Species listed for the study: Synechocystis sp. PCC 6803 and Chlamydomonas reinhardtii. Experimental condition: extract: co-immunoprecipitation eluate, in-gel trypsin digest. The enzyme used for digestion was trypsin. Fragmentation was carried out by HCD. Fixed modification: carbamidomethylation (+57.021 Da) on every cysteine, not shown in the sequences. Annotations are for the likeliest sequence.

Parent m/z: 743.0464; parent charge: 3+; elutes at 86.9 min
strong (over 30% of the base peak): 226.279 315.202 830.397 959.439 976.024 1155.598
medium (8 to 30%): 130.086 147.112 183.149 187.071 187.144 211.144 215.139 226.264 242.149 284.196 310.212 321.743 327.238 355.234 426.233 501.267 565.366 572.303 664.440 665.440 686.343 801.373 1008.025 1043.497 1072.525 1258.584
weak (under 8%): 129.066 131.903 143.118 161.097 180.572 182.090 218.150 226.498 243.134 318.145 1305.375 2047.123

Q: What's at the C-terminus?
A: Lysine [K].

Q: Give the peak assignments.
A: y3 = 315.202, y9 = 830.397, y10 = 959.439, b12 = 1155.598, b3 = 284.196, y5 = 501.267, internal GE = 187.071, b4 = 355.234, internal PIV = 310.212, y1 = 147.112, y13 = 1258.584, internal EL-CO = 215.139, y6 = 572.303, a4 = 327.238, y4-H2O = 426.233, b6 = 565.366, internal PI = 211.144, b7 = 664.440, y7 = 686.343, internal GIA = 242.149, y1-NH3 = 130.086, internal PI-CO = 183.149, y11 = 1072.525, a2 = 143.118, internal AG = 129.066, internal EL = 243.134, y2 = 218.150

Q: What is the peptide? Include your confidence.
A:
  LGIAPIVM(ox)SAGELESGNAGEPAK: high, 99%

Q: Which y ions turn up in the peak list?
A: y1, y2, y3, y5, y6, y7, y9, y10, y11 and y13.

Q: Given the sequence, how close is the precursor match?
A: From the calculated m/z, 743.0473, an error of -1.3 ppm follows.